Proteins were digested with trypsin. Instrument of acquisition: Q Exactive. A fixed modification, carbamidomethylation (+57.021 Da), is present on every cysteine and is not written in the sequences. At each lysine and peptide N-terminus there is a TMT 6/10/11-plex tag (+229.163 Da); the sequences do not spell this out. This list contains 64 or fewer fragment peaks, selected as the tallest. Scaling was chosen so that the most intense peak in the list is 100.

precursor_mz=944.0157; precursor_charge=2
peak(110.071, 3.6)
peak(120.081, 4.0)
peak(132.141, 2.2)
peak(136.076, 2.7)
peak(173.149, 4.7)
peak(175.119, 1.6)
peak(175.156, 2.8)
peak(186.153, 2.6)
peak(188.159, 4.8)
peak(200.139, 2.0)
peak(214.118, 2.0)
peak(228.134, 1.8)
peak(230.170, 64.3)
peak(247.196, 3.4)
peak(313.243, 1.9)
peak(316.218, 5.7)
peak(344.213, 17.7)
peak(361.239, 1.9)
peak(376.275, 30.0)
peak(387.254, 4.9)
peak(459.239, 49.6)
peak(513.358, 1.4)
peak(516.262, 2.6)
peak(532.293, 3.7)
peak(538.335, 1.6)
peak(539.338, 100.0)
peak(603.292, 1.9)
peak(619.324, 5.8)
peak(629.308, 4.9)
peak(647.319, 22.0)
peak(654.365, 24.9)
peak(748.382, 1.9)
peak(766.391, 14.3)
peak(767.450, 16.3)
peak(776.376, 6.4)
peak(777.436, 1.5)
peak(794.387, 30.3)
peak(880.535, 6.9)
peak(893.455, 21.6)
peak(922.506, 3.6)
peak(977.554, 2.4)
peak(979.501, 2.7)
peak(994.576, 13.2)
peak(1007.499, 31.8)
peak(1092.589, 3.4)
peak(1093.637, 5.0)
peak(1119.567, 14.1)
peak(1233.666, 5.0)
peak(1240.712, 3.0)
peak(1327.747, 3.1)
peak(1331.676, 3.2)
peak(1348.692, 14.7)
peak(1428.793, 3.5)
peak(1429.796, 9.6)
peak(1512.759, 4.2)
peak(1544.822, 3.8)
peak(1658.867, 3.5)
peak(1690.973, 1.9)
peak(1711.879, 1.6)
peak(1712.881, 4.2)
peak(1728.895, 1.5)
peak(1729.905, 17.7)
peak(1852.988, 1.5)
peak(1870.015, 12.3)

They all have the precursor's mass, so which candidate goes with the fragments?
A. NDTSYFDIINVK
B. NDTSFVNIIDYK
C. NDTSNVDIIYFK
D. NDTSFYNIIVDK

The answer is NDTSFVNIIDYK, option B.

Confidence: 99%
Fragment assignments:
ion	m/z
y1+ +K	376.28
y2+ +Y	539.34
y3+ +D	654.37
y4+ +I	767.45
y5+ +I	880.54
y6+ +N	994.58
y7+ +V	1093.64
y8+ +F	1240.71
y9+ +S	1327.75
y10+ +T	1428.79
b1+ +N	344.21
b2+ +D	459.24
b4+ +TS	647.32
b5+ +F	794.39
b6+ +V	893.46
b7+ +N	1007.50
b9+ +II	1233.67
b10+ +D	1348.69
y6-NH3+	977.55
b4-H2O+	629.31
b5-H2O+	776.38
b10-NH3+	1331.68
a1+	316.22
a3+	532.29
a4+	619.32
a5+	766.39
a7+	979.50
internal NI-CO	200.14
internal VN	214.12
internal NI	228.13
F immonium	120.08
Y immonium	136.08
cleaved tag	230.17